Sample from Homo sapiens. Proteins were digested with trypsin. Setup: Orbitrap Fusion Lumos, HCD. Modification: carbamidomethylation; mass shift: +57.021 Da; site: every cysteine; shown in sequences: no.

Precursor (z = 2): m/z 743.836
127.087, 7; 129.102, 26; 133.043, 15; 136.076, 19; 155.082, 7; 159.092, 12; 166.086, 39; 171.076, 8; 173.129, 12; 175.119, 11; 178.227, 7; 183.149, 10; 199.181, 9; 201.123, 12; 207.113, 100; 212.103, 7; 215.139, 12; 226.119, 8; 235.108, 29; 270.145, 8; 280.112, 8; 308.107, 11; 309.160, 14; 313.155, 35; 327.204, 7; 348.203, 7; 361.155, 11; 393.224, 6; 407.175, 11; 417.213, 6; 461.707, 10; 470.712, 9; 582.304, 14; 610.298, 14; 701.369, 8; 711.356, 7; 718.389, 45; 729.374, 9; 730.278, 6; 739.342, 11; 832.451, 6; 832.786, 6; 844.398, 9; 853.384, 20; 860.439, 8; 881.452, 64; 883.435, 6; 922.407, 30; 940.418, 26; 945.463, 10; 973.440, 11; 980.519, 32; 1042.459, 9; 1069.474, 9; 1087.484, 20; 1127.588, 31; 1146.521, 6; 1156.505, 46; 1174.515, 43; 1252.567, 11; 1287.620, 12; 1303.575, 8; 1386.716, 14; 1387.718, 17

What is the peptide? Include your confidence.
SFPLHFDENSFF (prob. 0.99)

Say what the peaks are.
m/z 166.09: y1
m/z 313.16: y2
m/z 1252.57: y10
m/z 235.11: b2
m/z 582.30: b5
m/z 729.37: b6
m/z 844.40: b7
m/z 973.44: b8
m/z 1087.48: b9
m/z 1174.52: b10
m/z 711.36: b6-H2O
m/z 1069.47: b9-H2O
m/z 1156.51: b10-H2O
m/z 1303.58: b11-H2O
m/z 207.11: a2
m/z 1146.52: a10
m/z 348.20: internal-PLH
m/z 610.30: internal-PLHFD
m/z 739.34: internal-PLHFDE